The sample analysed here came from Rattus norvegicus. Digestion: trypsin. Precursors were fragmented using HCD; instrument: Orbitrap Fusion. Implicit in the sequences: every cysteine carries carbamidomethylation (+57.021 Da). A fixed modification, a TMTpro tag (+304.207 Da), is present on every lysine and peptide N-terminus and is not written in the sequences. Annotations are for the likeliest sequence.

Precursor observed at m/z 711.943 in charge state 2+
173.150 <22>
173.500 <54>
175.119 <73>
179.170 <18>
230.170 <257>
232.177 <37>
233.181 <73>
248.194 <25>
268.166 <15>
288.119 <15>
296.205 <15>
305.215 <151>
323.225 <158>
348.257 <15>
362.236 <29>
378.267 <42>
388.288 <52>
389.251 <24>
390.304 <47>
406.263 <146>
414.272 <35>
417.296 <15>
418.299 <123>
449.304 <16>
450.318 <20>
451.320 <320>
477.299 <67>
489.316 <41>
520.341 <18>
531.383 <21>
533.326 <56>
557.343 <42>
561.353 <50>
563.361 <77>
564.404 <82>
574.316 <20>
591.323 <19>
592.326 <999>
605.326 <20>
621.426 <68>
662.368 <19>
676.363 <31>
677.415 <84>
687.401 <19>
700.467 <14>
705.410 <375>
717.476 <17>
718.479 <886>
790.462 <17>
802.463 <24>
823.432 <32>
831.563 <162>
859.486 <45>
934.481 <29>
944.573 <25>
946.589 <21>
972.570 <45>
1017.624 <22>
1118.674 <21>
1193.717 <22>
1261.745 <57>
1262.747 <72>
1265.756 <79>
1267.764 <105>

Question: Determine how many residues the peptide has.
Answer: Residue count: 8.

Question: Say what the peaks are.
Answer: y1 +K = 451.320; y2 +L = 564.404; y3 +G = 621.426; y4 +P = 718.479; y5 +I = 831.563; y6 +D = 946.589; y7 +A = 1017.624; b1 +T = 406.263; b2 +A = 477.299; b3 +D = 592.326; b4 +I = 705.410; b5 +P = 802.463; b6 +G = 859.486; b7 +L = 972.570; y4-H2O = 700.467; b3-H2O = 574.316; b4-H2O = 687.401; a1 = 378.267; a2 = 449.304; a4 = 677.415; a7 = 944.573; internal IPG = 268.166; tag ion = 305.215

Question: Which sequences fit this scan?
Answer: TADIPGLK
How sure: 0.99
Alternative assignments: none in contention